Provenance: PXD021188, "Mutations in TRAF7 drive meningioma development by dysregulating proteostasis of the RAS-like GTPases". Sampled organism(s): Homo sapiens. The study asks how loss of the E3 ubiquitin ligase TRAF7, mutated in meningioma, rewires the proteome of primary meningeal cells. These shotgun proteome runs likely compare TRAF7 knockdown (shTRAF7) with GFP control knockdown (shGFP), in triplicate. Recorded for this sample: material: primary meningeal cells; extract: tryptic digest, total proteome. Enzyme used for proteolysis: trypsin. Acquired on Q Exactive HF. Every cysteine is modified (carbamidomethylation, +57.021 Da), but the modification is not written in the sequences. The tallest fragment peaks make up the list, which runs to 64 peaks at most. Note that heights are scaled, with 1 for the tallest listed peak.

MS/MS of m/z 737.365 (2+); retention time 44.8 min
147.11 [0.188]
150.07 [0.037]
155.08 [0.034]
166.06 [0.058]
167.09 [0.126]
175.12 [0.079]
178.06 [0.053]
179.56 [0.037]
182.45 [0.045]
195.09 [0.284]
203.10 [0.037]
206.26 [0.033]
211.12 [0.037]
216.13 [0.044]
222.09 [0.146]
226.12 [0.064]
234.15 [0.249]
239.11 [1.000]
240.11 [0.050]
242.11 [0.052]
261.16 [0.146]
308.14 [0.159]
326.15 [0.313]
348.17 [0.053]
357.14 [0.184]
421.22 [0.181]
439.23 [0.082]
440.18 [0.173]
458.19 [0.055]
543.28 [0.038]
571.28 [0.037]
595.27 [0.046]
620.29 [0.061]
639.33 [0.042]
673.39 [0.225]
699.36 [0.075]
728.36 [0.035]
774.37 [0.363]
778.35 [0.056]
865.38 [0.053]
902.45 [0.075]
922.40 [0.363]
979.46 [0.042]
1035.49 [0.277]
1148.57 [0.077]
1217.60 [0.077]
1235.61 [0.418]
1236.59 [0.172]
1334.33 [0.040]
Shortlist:
1. THSLLGSGTTEENK [very strong, 99%]
Intensity explained: 54% | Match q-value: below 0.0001 | Source protein: WD repeat domain phosphoinositide-interacting protein 1 (WIPI1, Q5MNZ9) | Taxon: Homo sapiens | Measured neutral mass: 1472.715 Da | Order not fixed by the main ion series: T1-H2, G8-T9, T10-E12
Ions assigned:
- 147.11: y_1
- 203.10: internal-TT
- 211.12: a_2
- 239.11: b_2
- 261.16: y_2
- 308.14: b_3-H2O
- 326.15: b_3
- 421.22: b_4-H2O
- 439.23: b_4
- 620.29: y_5
- 728.36: p-H2O 2+
- 778.35: y_7
- 865.38: y_8
- 922.40: y_9
- 1035.49: y_10
- 1148.57: y_11
- 1217.60: y_12-H2O
- 1235.61: y_12